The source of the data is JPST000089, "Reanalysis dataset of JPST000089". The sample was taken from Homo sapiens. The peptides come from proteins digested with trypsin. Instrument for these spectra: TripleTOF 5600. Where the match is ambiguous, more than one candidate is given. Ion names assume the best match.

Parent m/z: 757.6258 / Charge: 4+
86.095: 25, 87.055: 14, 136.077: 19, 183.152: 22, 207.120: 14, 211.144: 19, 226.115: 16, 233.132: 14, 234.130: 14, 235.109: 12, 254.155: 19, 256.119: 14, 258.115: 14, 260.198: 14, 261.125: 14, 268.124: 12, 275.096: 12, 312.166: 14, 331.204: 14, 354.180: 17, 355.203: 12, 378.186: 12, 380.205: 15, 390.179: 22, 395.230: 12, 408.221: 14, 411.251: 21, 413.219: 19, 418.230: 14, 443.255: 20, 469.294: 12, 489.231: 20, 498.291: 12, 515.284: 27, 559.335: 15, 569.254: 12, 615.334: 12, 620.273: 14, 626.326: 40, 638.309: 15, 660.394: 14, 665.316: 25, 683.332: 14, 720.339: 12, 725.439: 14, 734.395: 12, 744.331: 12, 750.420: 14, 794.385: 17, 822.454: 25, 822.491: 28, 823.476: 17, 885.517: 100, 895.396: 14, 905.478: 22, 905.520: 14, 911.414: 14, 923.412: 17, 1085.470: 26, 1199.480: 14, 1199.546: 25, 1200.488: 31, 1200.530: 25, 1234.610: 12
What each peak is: {"y9": 885.52, "b8": 1085.47, "immonium L/I": 86.10, "y9++": 443.26, "immonium Y": 136.08, "y5": 559.34, "y6": 660.39, "b9": 1199.48, "immonium N": 87.06, "y2": 260.20}
Call: TDREYQEYNPYEVLNLDPGATVAEIK
Confidence: low
Measured neutral mass: 3026.474 Da